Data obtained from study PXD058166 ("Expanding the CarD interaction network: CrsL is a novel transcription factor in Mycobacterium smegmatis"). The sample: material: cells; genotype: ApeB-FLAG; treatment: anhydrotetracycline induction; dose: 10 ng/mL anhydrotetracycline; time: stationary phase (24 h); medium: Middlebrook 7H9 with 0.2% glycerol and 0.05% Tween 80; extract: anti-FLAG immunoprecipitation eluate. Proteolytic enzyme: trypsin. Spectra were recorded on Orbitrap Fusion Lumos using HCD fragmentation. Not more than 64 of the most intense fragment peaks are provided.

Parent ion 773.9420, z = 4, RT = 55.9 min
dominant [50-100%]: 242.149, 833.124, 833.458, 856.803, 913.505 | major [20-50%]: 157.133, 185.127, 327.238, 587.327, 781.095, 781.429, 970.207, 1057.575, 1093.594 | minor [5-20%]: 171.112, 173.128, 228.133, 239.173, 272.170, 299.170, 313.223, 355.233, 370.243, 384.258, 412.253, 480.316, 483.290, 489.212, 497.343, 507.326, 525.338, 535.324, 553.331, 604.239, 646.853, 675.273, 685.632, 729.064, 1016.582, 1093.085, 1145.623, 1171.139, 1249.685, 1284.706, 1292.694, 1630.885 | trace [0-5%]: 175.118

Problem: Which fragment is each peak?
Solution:
y1+ +R	175.118
y2+ +P	272.170
y5+ +PAF	587.327
y9+	1016.582
y10+ +E	1145.623
y11+ +F	1292.694
y11++	646.853
y14+ +PQL	1630.885
y18++	1057.575
y19++ +A	1093.085
y19+++	729.064
y21++ +GV	1171.139
y21+++	781.095
y23+++ +GV	833.124
y24++ +A	1284.706
y24+++	856.803
y26+++ +GL	913.505
y28+++ +GL	970.207
b2+ +LA	185.127
b3+ +G	242.149
b4+ +L	355.233
b5+ +G	412.253
b6+ +L	525.338
b6-H2O+	507.326
a2+	157.133
a4+	327.238
a5+	384.258
a6+	497.343
int GL	171.112
int GLG	228.133
int AGLG	299.170
y21+++ isotope	781.429
y23+++ isotope	833.458
y19++ isotope	1093.594

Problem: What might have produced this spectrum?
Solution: LAGLGLAGVGVAHFAKPQLFESITKPAFPR
Estimated probability: 0.99

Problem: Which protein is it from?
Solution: DoxX family protein (MSMEI_0796, I7G2G0), residues 21 to 50; the same sequence is also encoded elsewhere (other genes: 1).

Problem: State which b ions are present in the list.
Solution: b2, b3, b4, b5 and b6.

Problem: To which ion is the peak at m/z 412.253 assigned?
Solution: The signal at m/z 412.253 is annotated b5+: the first 5 residues (LAGLG), charge 1+.